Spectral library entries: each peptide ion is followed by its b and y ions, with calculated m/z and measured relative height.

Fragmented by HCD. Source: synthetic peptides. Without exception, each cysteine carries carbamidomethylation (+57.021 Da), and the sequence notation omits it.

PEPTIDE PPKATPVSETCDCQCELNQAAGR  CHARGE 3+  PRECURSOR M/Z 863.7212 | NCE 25
(232.140 : 732) [y2]
(303.178 : 588) [y3]
(374.215 : 642) [y4]
(495.293 : 163) [b5]
(502.273 : 280) [y5]
(509.740 : 135) [y9^2]
(573.770 : 166) [y10^2]
(584.787 : 125) [b11^2]
(616.316 : 1000) [y6]
(642.300 : 441) [b12^2]
(653.785 : 206) [y11^2]
(691.414 : 213) [b7]
(711.298 : 179) [y12^2]
(722.316 : 148) [b13^2]
(729.400 : 538) [y7]
(778.446 : 86) [b8]
(786.345 : 502) [b14^2]
(841.838 : 195) [y14^2]
(866.360 : 377) [b15^2]
(907.488 : 135) [b9]
(930.882 : 540) [b16^2]
(949.875 : 90) [y16^2]
(987.424 : 442) [b17^2]
(1008.536 : 136) [b10]
(1018.473 : 757) [y9]
(1044.445 : 312) [b18^2]
(1047.936 : 203) [y18^2]
(1108.474 : 229) [b19^2]
(1143.993 : 320) [b20^2]
(1146.532 : 259) [y10]
(1168.567 : 127) [b11]
(1179.512 : 412) [b21^2]
(1208.022 : 114) [b22^2]
(1283.594 : 253) [b12]
(1306.563 : 144) [y11]
(1421.590 : 95) [y12]
(1571.683 : 100) [b14]

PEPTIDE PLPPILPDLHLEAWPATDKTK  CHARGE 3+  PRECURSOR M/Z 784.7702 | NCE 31
(147.113 : 143) [y1]
(211.144 : 585) [b2]
(248.160 : 105) [y2]
(308.197 : 153) [b3]
(376.255 : 88) [y3]
(380.714 : 103) [y7^2]
(491.282 : 41) [y4]
(592.330 : 64) [y5]
(663.367 : 113) [y6]
(698.865 : 94) [y12^2]
(755.407 : 409) [y13^2]
(760.420 : 1000) [y7]
(861.446 : 400) [y15^2]
(917.989 : 246) [y16^2]
(931.514 : 48) [b17^2]
(946.499 : 264) [y8]
(974.531 : 113) [y17^2]
(1017.536 : 244) [y9]
(1023.057 : 318) [y18^2]
(1071.583 : 434) [y19^2]
(1146.579 : 264) [y10]
(1259.663 : 148) [y11]
(1396.722 : 71) [y12]
(1721.886 : 67) [y15]

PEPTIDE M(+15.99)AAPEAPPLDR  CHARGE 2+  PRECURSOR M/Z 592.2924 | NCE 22
(175.119 : 14) [y1]
(219.080 : 505) [b2]
(290.117 : 517) [b3]
(387.170 : 5) [b4]
(403.230 : 2) [y3]
(447.738 : 168) [y8^2]
(483.256 : 123) [y9^2]
(500.283 : 10) [y4]
(516.212 : 20) [b5]
(587.249 : 108) [b6]
(597.336 : 177) [y5]
(668.373 : 51) [y6]
(684.302 : 4) [b7]
(797.415 : 17) [y7]
(894.468 : 1000) [y8]
(965.505 : 74) [y9]
(1009.466 : 2) [b10]
(1036.542 : 8) [y10]